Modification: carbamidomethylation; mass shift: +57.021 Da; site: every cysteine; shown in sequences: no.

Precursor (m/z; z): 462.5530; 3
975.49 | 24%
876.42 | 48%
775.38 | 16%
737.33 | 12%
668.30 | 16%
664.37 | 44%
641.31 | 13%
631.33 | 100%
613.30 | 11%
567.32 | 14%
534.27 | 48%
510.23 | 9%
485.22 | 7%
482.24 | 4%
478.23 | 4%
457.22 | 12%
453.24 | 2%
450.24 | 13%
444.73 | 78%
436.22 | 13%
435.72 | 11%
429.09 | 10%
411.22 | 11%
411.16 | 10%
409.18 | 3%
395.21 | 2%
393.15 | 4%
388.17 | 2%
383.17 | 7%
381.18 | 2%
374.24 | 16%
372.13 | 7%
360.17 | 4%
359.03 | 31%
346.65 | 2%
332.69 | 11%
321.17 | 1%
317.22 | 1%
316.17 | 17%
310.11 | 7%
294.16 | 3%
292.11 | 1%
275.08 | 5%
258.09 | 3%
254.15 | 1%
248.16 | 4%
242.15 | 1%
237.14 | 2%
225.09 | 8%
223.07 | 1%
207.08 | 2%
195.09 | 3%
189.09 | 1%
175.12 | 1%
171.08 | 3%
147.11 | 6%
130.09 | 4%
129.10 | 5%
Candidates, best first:
* TDGHVTGSPCGGIK - 99%
Mods: only the fixed ones | Molecular formula: C56H92N18O21S | Calculated mass: 1384.6405 Da | Explained intensity: 56% | Backbone bonds with an ion: 9 of 13 | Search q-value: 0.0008 | Protein: Collagen alpha-2(VI) chain (COL6A2, P12110) | Location: 161-174 | Species: Homo sapiens | Measured neutral mass: 1384.637 Da | Order not shown by the fragments: T1-H4, G12-I13
Peak labels:
mz,ion
631.33,y6
876.42,y9
534.27,y5
975.49,y10
316.17,y6++
775.38,y8
374.24,y4
668.30,b7
737.33,b8-H2O
411.16,b4
510.23,b5
383.17,a4
310.11,int(DGH)
485.22,int(PCGGI)
372.13,int(PCGG)
147.11,y1
275.08,int(CGG)
129.10,y1-H2O
482.24,a5
393.15,b4-H2O
130.09,y1-NH3
195.09,int(GH)
294.16,int(GHV)
409.18,int(DGHV)
258.09,int(PC)
395.21,int(GHVT)
388.17,int(CGGI)
237.14,int(HV)
189.09,a2
317.22,y3

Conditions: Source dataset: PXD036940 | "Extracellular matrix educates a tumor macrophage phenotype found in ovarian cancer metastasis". organism=Homo sapiens. Recorded for this sample: clinical group: ovarian cancer metastasis; extract: ECM enrichment, urea solubilization, trypsin digest. Enzyme: trypsin. The experiment used Q Exactive as its mass spectrometer.